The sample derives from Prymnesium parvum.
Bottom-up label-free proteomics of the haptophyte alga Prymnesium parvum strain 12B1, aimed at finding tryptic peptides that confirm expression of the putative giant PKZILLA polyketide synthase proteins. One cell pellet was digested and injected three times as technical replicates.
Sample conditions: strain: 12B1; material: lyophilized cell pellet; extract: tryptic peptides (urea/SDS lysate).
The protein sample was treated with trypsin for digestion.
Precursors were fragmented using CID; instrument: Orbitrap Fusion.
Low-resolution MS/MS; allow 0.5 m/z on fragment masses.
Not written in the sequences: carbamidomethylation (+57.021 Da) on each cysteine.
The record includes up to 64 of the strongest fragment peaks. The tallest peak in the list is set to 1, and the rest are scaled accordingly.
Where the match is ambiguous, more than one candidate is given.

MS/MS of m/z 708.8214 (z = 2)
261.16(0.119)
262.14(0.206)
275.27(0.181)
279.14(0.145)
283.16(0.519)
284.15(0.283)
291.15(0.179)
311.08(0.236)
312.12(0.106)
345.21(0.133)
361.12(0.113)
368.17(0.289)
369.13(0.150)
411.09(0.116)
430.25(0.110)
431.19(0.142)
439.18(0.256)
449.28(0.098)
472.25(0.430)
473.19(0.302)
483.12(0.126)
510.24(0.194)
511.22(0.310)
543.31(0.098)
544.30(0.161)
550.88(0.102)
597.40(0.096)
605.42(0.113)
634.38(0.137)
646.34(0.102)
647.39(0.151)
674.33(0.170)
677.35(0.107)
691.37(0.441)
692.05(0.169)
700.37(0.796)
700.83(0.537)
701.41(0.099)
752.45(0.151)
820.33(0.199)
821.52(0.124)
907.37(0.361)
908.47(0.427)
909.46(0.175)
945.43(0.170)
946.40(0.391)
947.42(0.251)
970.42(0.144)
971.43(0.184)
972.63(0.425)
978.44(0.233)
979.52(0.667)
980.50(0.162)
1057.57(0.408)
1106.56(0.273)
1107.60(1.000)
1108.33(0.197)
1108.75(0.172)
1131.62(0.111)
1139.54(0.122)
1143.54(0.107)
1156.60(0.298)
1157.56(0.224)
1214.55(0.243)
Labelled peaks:
- y(3) +AGK, 275.27
- y(6) +DML, 634.38
- y(8) +DA, 820.33
- y(9) +S, 907.37
- y(10) +A, 978.44
- y(12) +GA, 1106.56
- b(2) +FY, 311.08
- b(3) +G, 368.17
- b(4) +A, 439.18
- b(5) +A, 510.24
- a(2), 283.16
- a(4) or y(8)++, 411.09
- y(8) iso1, 821.52
Proposed peptides:
1) FYGAASDADMLAGK	very strong
PTMs: none
Monoisotopic mass: 1415.6391 Da
Precursor mass error: -7.7 ppm
Explained intensity: 20%
Bonds covered: 7 of 13
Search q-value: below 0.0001
Order not fixed by the main ion series: F1-Y2, D7-A8, D9-L11, A12-K14